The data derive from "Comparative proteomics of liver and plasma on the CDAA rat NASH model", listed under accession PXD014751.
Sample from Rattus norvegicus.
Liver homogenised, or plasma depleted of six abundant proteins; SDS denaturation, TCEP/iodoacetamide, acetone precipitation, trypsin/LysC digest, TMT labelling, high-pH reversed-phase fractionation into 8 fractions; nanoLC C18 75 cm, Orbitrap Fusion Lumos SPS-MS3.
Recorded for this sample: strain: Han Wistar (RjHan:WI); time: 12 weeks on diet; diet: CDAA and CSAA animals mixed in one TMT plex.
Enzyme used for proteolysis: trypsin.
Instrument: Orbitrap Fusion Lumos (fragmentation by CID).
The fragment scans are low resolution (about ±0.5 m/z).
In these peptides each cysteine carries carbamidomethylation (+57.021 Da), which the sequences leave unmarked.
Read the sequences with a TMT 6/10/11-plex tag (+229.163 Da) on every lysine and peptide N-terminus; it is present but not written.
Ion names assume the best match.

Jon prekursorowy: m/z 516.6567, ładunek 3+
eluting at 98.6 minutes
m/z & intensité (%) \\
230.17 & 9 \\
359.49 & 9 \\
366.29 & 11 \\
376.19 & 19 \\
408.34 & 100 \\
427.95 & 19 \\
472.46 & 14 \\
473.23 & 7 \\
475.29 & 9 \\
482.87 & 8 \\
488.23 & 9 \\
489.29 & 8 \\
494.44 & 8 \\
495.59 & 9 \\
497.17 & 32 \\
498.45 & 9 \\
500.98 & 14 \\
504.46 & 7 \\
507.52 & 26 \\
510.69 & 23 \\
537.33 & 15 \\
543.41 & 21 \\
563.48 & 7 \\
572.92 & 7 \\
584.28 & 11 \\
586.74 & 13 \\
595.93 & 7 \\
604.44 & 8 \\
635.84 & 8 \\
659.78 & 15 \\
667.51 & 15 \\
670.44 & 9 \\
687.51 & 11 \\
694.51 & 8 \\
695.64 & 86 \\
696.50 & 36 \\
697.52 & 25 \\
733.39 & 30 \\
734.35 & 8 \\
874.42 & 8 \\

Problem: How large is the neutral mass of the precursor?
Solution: Using (m/z − 1.00728) × 3, the mass is 1546.948 Da.

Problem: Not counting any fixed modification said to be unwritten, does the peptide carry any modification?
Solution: None.

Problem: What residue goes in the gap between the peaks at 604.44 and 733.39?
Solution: Gap of 128.95 observed, consistent with residue mass 129.04 for glutamate (E).

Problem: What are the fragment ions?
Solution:
376.19,y1
408.34,b3(2+)
472.46,y6-18(2+) or b4(2+)
475.29,y2
510.69,p-18(3+)
537.33,b5(2+)
586.74,b6(2+)
604.44,y3
733.39,y4
734.35,y4 isotope

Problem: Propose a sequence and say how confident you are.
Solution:
- KLDEEVK - firm

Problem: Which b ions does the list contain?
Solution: b3, b5 and b6.

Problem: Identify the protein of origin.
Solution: Ubiquitin carboxyl-terminal hydrolase 16 (Usp16, Q2KJ09), residues 332 to 338; the same sequence is also encoded elsewhere (other genes: 2).